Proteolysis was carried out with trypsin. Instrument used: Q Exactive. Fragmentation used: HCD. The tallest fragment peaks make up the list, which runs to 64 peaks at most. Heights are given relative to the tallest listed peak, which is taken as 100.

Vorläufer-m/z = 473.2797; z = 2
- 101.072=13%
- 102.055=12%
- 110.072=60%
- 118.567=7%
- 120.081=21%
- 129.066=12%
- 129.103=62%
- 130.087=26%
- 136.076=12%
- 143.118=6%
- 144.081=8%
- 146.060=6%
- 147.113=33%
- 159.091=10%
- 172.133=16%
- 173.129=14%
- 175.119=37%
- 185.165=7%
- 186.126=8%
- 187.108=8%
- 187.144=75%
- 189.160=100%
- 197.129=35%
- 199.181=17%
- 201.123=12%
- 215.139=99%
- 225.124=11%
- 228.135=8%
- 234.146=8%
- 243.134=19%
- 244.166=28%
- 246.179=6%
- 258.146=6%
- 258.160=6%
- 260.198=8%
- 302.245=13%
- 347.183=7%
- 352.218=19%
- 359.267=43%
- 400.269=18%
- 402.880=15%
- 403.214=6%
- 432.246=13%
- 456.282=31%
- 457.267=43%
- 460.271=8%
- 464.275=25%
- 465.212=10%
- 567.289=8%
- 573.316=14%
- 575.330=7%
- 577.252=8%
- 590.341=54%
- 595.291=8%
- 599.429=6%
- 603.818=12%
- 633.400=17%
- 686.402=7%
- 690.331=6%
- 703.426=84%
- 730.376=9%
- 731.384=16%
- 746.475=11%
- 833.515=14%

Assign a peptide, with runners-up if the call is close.
EILW(+3.99)RPK, 0.90

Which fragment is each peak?
y_1 +K = 147.113; y_2 +P = 244.166; y_3 +R = 400.269; y_4 +W(+3.99) = 590.341; y_5 +L = 703.426; y_5++ = 352.218; b_2 +EI = 243.134; y_1-H2O = 129.103; y_1-NH3 = 130.087; y_4-NH3 = 573.316; y_5-NH3 = 686.402; b_2-H2O = 225.124; a_1 = 102.055; a_2 = 215.139; precursor-H2O++ = 464.275; int(LW(+3.99)R) = 460.271; Imm-W = 159.091

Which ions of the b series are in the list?
b2.

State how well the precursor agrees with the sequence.
Error +0.5 ppm vs. calculated m/z 473.2795.

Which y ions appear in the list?
y1, y2, y3, y4 and y5.

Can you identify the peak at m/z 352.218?
The peak at m/z 352.218 is assigned to y_5++, which represents the last 5 residues (LWRPK), charge 2+.